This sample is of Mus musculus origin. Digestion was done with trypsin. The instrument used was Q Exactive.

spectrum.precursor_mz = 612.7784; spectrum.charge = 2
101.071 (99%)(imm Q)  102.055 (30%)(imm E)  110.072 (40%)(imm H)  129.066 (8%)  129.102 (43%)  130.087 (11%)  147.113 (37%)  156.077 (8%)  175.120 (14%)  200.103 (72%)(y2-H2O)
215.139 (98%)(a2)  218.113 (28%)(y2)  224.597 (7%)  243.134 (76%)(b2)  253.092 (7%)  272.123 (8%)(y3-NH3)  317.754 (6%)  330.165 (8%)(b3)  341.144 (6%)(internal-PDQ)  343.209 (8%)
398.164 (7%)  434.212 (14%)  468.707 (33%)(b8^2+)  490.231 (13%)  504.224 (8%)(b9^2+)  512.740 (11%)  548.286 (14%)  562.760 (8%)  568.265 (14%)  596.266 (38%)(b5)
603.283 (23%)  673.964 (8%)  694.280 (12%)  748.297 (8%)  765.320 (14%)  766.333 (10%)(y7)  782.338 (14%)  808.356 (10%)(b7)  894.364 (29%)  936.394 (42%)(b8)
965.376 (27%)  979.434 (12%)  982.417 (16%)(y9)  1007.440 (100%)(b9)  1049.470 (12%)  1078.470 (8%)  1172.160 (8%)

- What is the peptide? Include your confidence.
  LESEHPDQAQA
Match confidence: firm, 99%
Other contenders: none found

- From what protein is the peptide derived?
  Spectrin beta chain, non-erythrocytic 1 (Sptbn1, Q62261), residues 1022 to 1032.